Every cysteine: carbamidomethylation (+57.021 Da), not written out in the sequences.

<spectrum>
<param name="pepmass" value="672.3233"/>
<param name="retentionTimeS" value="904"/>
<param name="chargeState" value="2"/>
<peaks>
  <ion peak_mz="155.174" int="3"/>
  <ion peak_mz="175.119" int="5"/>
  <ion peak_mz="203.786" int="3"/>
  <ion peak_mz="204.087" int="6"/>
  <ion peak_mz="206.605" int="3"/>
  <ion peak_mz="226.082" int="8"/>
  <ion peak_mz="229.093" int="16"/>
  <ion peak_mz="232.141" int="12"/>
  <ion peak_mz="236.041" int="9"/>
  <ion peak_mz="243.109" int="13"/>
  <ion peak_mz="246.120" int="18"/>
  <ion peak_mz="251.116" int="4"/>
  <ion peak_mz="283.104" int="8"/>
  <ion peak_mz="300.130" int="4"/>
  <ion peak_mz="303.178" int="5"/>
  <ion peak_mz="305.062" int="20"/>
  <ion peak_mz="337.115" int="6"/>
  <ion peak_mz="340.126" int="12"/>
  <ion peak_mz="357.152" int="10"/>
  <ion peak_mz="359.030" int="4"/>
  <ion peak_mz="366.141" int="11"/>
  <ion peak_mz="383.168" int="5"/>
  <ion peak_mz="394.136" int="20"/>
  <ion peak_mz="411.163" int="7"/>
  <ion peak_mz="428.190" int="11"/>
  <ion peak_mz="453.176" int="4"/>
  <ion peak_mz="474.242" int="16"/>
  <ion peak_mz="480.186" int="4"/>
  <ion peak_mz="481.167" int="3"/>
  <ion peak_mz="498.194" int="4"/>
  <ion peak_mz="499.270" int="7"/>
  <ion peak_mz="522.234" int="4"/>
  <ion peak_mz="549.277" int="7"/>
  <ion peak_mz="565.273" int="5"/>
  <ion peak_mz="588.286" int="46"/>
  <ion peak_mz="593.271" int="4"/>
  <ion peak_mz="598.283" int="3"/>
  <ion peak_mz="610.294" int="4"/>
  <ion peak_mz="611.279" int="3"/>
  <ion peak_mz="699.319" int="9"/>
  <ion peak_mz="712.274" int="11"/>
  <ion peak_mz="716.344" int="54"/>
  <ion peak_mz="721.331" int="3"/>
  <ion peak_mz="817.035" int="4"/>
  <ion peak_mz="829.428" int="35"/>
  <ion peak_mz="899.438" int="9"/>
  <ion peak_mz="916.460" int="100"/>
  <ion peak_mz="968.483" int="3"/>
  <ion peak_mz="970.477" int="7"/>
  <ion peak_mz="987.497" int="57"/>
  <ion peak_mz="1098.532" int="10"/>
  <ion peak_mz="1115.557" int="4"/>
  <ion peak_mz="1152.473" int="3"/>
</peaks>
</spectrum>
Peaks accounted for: 916.460 [y9] | 987.497 [y10] | 716.344 [y7] | 588.286 [y6] | 829.428 [y8] | 229.093 [b3] | 474.242 [y5] | 243.109 [int. NQ] | 232.141 [y2] | 340.126 [b4-NH3] | 428.190 [b5] | 357.152 [b4] | 1098.532 [y11-NH3] | 699.319 [y7-NH3] | 899.438 [y9-NH3] | 411.163 [b5-NH3] | 549.277 [y11-H2O^2+] | 970.477 [y10-NH3] | 303.178 [y3] | 175.119 [y1] | 300.130 [int. GNQ] | 498.194 [b6-NH3] | 1115.557 [y11] | 610.294 [b7-H2O] | 611.279 [b7-NH3]
Sequence: GGNQASLQNGNAGR [0.99]
PTMs: none; Backbone bonds with an ion: 10 of 13; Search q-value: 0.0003; Protein: Extracellular superoxide dismutase [Cu-Zn] (Sod3, O09164); Precursor neutral mass: 1342.632 Da

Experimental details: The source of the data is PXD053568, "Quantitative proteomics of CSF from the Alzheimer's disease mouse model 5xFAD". The sample was obtained from Mus musculus. Experimental condition: material: cerebrospinal fluid. Protein cleavage by trypsin. Instrument and fragmentation method: Q Exactive HF, HCD.